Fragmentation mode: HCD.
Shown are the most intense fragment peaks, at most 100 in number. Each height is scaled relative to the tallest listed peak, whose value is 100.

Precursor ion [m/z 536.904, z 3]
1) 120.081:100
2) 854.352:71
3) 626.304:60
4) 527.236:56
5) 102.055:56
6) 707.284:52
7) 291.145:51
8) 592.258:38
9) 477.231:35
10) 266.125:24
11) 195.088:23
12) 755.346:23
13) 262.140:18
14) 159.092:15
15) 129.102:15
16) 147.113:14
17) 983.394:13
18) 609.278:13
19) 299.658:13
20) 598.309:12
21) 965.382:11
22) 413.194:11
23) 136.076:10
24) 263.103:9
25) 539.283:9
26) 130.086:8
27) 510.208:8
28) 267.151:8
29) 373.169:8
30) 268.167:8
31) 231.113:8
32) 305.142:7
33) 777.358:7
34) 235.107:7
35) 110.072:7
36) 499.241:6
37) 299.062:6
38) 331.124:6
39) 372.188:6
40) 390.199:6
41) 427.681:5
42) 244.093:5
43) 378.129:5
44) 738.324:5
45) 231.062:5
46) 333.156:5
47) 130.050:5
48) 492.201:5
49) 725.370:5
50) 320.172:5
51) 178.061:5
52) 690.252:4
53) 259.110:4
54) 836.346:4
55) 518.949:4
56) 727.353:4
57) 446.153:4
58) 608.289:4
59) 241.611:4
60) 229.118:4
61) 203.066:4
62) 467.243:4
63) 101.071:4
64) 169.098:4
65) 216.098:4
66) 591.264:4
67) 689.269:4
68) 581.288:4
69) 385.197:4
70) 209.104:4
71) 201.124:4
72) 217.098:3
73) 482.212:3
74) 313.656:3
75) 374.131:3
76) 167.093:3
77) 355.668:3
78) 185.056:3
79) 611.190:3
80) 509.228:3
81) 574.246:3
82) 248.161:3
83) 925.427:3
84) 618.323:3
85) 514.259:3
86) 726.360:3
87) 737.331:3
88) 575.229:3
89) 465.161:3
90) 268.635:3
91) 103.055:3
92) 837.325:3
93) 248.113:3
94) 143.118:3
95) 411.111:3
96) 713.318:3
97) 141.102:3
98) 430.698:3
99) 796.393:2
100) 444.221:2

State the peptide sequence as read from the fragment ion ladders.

The 3+ precursor at m/z 536.904 corresponds to a neutral mass of 1607.690 Da.

Take water plus a proton (19.018) as the start and read the y series from the C-terminus:
y1 147.113: +128.095 = K
y2 262.140: +115.027 = D
y3 390.199: +128.059 = Q
y4 477.231: +87.032 = S
y5 592.258: +115.027 = D
y6 707.284: +115.026 = D
y7 854.352: +147.068 = F
y8 983.394: +129.042 = E
MH+ minus the last y ion: 625.30 = a gap (residues unknown)

b ions read from the N-terminal end; the starting point is a proton (1.007):
b2 195.088: +194.081 = a mass that would fit G + H
b3 266.125: +71.037 = A
b4 413.194: +147.069 = F
b5 527.236: +114.042 = N
b6 626.304: +99.068 = V
b7 755.346: +129.042 = E

So far the sequence reads [194.081]AFNVEFDDSQDK, with masses in place of the unread parts.

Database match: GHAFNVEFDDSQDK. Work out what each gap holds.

GH weighs 194.080, for the gap of 194.081.
The peptide's calculated mass is 1607.685 Da.

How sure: confident
Assignments:
101.071	imm(Q)
102.055	imm(E)
110.072	imm(H)
120.081	imm(F)
129.102	y1-H2O
130.086	y1-NH3
147.113	y1
167.093	a2
185.056	internal DS-H2O
195.088	b2
201.124	internal VE-CO
203.066	internal DS
209.104	internal HA
216.098	internal SQ
229.118	internal VE
231.062	internal DD
235.107	internal FD-CO
244.093	internal QD
248.113	b3-H2O
262.140	y2
263.103	internal FD
266.125	b3
305.142	b6-NH3++
313.656	b6++
331.124	internal DSQ
333.156	internal AFN
372.188	y3-H2O
373.169	y3-NH3
378.129	internal FDD
385.197	a4
390.199	y3
413.194	b4
427.681	y7++
446.153	internal DDSQ
465.161	internal FDDS
477.231	y4
492.201	y8++
499.241	a5
509.228	b9++
510.208	b5-NH3
527.236	b5
574.246	y5-H2O
575.229	y5-NH3
592.258	y5
598.309	a6
608.289	b6-H2O
609.278	b6-NH3
626.304	b6
689.269	y6-H2O
690.252	y6-NH3
707.284	y6
727.353	a7
737.331	b7-H2O
738.324	b7-NH3
755.346	b7
836.346	y7-H2O
837.325	y7-NH3
854.352	y7
965.382	y8-H2O
983.394	y8